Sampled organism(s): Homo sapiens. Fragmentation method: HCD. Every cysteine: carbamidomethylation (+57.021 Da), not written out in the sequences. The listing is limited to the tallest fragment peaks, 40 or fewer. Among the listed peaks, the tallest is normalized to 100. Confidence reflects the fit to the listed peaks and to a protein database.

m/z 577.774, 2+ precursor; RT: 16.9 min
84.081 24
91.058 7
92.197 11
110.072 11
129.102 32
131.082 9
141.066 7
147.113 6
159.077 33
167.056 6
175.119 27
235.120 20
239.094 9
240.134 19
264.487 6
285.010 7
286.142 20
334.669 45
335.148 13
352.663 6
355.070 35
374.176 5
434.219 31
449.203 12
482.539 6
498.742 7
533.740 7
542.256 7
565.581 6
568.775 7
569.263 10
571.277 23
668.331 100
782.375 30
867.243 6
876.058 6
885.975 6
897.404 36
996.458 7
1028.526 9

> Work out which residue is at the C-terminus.
Arginine, R.

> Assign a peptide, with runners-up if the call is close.
1. ASVDNPHVCR (prob. 99%)

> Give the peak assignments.
110.072,imm H
131.082,a2+
141.066,b2-H2O+
159.077,b2+
175.119,y1+
235.120,int(PH)
240.134,b3-H2O+
334.669,y5++
335.148,y2+
434.219,y3+
449.203,y7++
498.742,y8++
533.740,y9-NH3++
542.256,y9++
569.263,precursor-NH3++
571.277,y4+
668.331,y5+
782.375,y6+
897.404,y7+

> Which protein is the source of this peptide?
Epidermal growth factor receptor (EGFR, P00533), residues 767 to 776.